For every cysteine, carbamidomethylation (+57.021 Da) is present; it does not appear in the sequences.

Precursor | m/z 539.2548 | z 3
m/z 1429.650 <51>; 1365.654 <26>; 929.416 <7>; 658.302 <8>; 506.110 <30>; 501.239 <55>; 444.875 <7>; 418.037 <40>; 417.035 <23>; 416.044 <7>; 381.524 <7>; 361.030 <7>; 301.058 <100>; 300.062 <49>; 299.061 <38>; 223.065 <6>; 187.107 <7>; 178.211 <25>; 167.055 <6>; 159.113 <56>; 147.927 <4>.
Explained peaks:
ion	m/z
y4	501.239
y11++	658.302
y12 +N	1429.650
b2 +SV	187.107
y12-CH4SO	1365.654
a2	159.113
Proposed sequence: SVNM[+15.9949]TRPPTDPNDR
Chance of being right: 60%
Other possibilities: none of these (prob. 40%)

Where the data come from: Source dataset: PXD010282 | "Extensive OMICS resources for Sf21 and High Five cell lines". The study covers Spodoptera frugiperda and Trichoplusia ni. Conditions of this sample: strain: High Five; material: cells; extract: tryptic peptides, high pH reversed-phase prefractionated; method: MaxQuant Andromeda peak list, HCD FTMS. Digest: trypsin. The software merged each recognised isotope cluster into one peak at charge 1.